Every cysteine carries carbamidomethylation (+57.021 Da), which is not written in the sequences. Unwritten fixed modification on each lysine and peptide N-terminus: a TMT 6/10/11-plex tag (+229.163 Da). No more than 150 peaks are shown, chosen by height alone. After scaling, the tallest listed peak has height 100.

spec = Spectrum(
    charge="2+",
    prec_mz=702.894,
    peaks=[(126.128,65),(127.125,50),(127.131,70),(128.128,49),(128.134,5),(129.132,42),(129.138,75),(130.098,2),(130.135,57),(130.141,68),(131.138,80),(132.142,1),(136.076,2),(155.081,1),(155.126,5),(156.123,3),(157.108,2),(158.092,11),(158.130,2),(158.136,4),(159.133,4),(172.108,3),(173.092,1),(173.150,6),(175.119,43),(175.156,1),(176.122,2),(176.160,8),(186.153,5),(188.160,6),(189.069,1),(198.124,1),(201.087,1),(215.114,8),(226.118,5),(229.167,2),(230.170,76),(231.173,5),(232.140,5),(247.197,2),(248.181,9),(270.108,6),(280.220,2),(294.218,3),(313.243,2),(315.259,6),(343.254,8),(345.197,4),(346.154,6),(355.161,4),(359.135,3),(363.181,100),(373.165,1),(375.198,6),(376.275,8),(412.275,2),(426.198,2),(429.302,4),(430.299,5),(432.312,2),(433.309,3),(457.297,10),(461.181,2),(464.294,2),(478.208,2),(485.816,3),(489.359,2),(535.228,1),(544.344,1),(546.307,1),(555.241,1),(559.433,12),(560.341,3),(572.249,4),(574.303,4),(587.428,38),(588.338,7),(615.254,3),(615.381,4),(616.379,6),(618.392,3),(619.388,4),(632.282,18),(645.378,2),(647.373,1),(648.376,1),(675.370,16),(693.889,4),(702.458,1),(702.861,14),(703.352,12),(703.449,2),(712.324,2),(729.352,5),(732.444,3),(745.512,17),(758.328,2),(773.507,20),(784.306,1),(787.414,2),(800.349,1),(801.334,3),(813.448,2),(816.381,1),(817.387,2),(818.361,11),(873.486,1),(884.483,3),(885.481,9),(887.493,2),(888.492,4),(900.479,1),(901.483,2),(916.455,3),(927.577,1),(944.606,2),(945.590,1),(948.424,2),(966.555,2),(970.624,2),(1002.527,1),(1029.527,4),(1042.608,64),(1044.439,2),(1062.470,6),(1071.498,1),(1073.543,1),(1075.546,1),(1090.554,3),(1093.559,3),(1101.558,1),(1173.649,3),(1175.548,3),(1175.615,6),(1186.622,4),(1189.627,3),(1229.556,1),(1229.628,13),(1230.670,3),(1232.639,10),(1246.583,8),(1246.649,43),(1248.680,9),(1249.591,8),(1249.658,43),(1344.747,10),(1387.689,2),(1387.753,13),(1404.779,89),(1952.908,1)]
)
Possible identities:
1. KWPGDMGR, probability 99%
Chemical formula: C57[13C]8H103N15[15N]2O15S
Calculated mass: 1403.7749 Da
Observed mass: 1403.773 Da
Order not shown by the fragments: none
Assigned peaks: [(363.181, "y(3)"), (1404.779, "precursor"), (131.138, "reporter"), (230.170, "tag ion"), (129.138, "reporter"), (127.131, "reporter"), (130.141, "reporter"), (126.128, "reporter"), (1042.608, "b(5)"), (130.135, "reporter"), (127.125, "reporter"), (128.128, "reporter"), (175.119, "y(1)"), (129.132, "reporter"), (587.428, "b(1)"), (773.507, "b(2)"), (632.282, "y(6)"), (745.512, "a(2)"), (559.433, "a(1)"), (818.361, "y(7)"), (158.092, "y(1)-NH3"), (215.114, "y(2)-NH3"), (346.154, "y(3)-NH3"), (270.108, "int. PGD"), (231.173, "tag ion isotope"), (232.140, "y(2)"), (128.134, "reporter"), (693.889, "precursor-H2O++"), (801.334, "y(7)-NH3"), (615.254, "y(6)-NH3"), (1173.649, "b(6)"), (1230.670, "b(7)"), (461.181, "y(4)-NH3"), (176.122, "y(1) isotope"), (157.108, "y(1)-H2O"), (478.208, "y(4)"), (464.294, "b(4)++"), (132.142, "reporter isotope"), (927.577, "b(4)"), (535.228, "y(5)"), (800.349, "y(7)-H2O")]

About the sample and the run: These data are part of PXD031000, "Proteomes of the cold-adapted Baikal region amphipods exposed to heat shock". Sample details: organism: Eulimnogammarus cyaneus; material: whole body; mixed conditions: heat shock (24.6 °C, 24 h), control 6 °C before and after exposition, pooled reference. Proteins were proteolysed with trypsin. The mass spectrometer used for acquisition was Q Exactive. Peaks come from MaxQuant's processed lists, in which most multiply charged fragments are given as 1+.